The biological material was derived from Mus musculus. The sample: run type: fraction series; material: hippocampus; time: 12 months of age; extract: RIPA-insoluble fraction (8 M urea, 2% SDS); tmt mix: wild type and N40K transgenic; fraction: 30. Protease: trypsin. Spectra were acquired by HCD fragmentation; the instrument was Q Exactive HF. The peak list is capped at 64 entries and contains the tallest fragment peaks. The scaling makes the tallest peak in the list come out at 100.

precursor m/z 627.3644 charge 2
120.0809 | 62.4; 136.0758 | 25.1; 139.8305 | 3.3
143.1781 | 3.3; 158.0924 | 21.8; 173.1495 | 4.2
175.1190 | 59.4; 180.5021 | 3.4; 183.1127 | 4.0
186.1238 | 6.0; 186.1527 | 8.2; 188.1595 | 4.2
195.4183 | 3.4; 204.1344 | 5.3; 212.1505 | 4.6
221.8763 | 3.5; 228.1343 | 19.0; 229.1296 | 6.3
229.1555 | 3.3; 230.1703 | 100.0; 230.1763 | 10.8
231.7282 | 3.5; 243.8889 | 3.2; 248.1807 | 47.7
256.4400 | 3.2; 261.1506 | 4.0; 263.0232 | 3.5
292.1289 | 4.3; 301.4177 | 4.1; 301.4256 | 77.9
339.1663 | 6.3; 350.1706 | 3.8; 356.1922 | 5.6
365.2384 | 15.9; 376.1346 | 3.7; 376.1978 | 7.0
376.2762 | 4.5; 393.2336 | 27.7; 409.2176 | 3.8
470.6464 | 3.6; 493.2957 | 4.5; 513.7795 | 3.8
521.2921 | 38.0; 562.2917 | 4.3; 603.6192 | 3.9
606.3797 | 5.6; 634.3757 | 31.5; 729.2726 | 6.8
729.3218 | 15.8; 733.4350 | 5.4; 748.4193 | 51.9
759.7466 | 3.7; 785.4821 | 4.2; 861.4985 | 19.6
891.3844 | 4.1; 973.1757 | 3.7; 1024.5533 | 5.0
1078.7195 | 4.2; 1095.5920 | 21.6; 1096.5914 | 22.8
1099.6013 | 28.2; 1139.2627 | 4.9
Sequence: [TMT6plex]-YQLNLFAR [firm]
Mods: a TMT 6/10/11-plex tag on the N-terminus
Elemental formula: C56[13C]4H93N14[15N]O14
Calculated monoisotopic mass: 1252.7131 Da
Precursor mass error: +0.9 ppm
Explained intensity: 57%
Backbone bonds with an ion: 6 of 7
Neutral mass: 1252.714 Da
Fragment matches:
120.0809 → imm. F
136.0758 → imm. Y
158.0924 → y1-NH3
175.1190 → y1
228.1343 → internal LN
229.1296 → y2-NH3
230.1703 → whole tag
356.1922 → internal QLN
365.2384 → a1
376.1978 → y3-NH3
393.2336 → b1
493.2957 → a2
521.2921 → b2
606.3797 → a3
634.3757 → b3
733.4350 → y6
748.4193 → b4
861.4985 → b5